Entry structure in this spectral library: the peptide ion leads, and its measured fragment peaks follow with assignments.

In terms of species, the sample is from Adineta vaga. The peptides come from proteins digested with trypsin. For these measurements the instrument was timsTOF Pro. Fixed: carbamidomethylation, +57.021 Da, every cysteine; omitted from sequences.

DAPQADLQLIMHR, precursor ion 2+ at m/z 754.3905
223.157 2
226.117 4 internal PQ
292.131 4
297.156 4 internal APQ
312.179 5 y2
358.168 2
390.717 2 y6-NH3^2
394.171 5 b4-H2O
395.155 2 b4-NH3
396.191 3
412.184 16 b4
436.232 2
443.222 13 y3
445.212 2
483.219 5 b5
493.204 2
497.283 2
527.801 2
539.757 2
548.802 2 y9^2
556.303 12 y4
598.244 5 b6
604.318 4 y10-NH3^2
612.836 3 y10^2
618.313 2
643.838 11
652.353 2 y5-NH3
652.844 5 y11-NH3^2
653.315 2
653.332 3
653.348 8
661.135 2
661.359 100 y11^2
661.833 2
662.384 2
669.389 23 y5
689.361 4
690.862 2
696.873 5 y12^2
701.863 6
711.334 3 b7
712.325 3
721.363 8
745.881 9 p-NH3^2
749.383 2
756.869 2
766.409 7
788.415 2
797.443 26 y6
799.437 2
834.452 3
835.444 2
839.389 7 b8
852.487 2
879.494 5
910.530 14 y7
952.471 2 b9
1025.561 17 y8
1079.571 2 y9-NH3
1096.590 22 y9
1096.621 2
1107.582 2
1224.649 5 y10
1321.694 3 y11
ID confidence: 99%

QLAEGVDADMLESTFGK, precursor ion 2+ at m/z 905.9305
201.096 9
213.159 11
242.150 12 b2
266.099 10
303.179 11
324.189 10
371.193 9 internal LAEG
422.183 14
424.215 9 b4-H2O
425.204 23 b4-NH3
482.220 23 b5-NH3
482.252 10
490.255 9
499.248 9 b5
539.281 19 y5
553.302 16
562.256 10
580.309 14 b6-H2O
581.299 11 b6-NH3
583.292 9
598.270 10 y11-H2O^2
598.329 14 b6
604.307 11
608.237 10
612.303 14
650.350 9
657.301 10
668.328 30 y6
697.309 14
707.272 10
719.310 15
730.349 9
734.380 11
747.340 9
749.346 9
778.342 10
781.415 10 y7
801.354 28
817.141 15
833.389 12 y16-NH3^2
838.417 12
841.867 11
853.747 10
896.921 40 p-H2O^2
897.427 68 p-NH3^2
900.475 9
902.944 9
903.688 9
907.917 59
907.959 34
908.364 13
908.408 100
912.442 14 y8
1027.468 15 y9
1074.880 12
1098.514 14 y10
1150.599 9
1213.544 24 y11
1214.546 27 y11 13C
1216.544 11
1260.642 12
1369.592 9
1369.630 12 y13
1371.621 10
ID confidence: 98%

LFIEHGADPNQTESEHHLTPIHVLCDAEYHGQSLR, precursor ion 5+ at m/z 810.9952
374.247 13 b3
381.155 20 internal HGAD
430.730 19 y7^2
507.221 19
530.765 23 y9^2
560.319 79 y5
562.271 38 y14^3
588.276 22 y10^2
603.285 16 b11-NH3^2
612.356 16 a5
623.280 15
632.312 16 y16^3
640.342 26 b5
668.291 45 y11^2
677.329 100
679.331 16
685.989 13 b18^3
697.371 26 b6
703.341 16
708.342 27
710.740 55
716.809 13
724.834 78 y12^2
736.101 14
749.382 19 y19^3
750.044 15
768.404 13 b7
773.381 21
774.870 50
790.416 67
792.414 16
792.884 23
793.134 42
801.373 15
804.782 17
807.789 25
807.991 46
808.187 26
808.383 16
813.058 60
813.349 21
831.338 14
831.394 16
835.406 21 b22^3
843.401 30 y7-NH3
860.443 24 y7
881.441 14
883.434 98 b8
888.169 15
888.430 18
888.687 16
903.496 27
910.103 15 y23^3
916.170 16
943.784 24 y24^3
947.970 25 y16^2
948.456 29
985.716 14
1029.479 18
1032.543 21
1085.017 20
1123.557 17 y19^2
1148.562 22
1184.571 28
ID confidence: 99%